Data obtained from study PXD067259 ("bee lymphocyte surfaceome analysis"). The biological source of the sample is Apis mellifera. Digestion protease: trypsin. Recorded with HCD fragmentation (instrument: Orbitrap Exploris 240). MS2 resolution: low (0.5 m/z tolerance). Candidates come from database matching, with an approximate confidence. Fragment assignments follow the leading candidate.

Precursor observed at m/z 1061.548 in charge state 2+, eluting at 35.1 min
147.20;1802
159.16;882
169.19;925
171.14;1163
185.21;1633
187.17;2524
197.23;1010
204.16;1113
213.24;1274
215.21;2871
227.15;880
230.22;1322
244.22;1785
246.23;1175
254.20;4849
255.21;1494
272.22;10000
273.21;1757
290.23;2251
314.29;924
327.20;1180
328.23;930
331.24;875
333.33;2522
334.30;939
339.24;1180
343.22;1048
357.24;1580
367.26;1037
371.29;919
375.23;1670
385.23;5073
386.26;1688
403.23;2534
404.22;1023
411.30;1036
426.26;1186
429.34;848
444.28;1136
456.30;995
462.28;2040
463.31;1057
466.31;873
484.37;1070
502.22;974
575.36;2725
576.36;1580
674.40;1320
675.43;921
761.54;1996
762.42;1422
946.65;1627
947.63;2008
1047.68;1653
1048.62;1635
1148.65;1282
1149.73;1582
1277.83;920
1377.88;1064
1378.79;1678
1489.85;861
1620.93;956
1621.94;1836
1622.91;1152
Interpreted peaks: 147.20 -> y1 +K, 246.23 -> y2 +V, 333.33 -> y3 +S, 462.28 -> y4 +E, 575.36 -> y5 +L, 674.40 -> y6 +V, 761.54 -> y7 +S, 946.65 -> y9 +GQ, 1047.68 -> y10 +T, 1148.65 -> y11 +T, 1377.88 -> y13 +TQ, 1620.93 -> y15 +DQ, 290.23 -> b3 +STT, 403.23 -> b4 +I, 502.22 -> b5 +V, 444.28 -> y4-H2O, 171.14 -> b2-H2O, 272.22 -> b3-H2O, 385.23 -> b4-H2O, 484.37 -> b5-H2O, 375.23 -> a4, 386.26 -> b4-H2O M+1
Putative peptide: STTIVDQTQTTGQSVLESVK
Estimated probability: 0.99
Competing matches: none in contention
Modifications: none
Calculated mass: 2121.0801 Da
Cleavages seen: 14 of 19
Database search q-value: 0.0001
Protein match: Protein NDRG3 isoform X7 (LOC413005, A0A7M7R6L0)
Observed mass: 2121.081 Da
Order not fixed by the main ion series: S1-T3, D6-Q7, T8-Q9, G12-Q13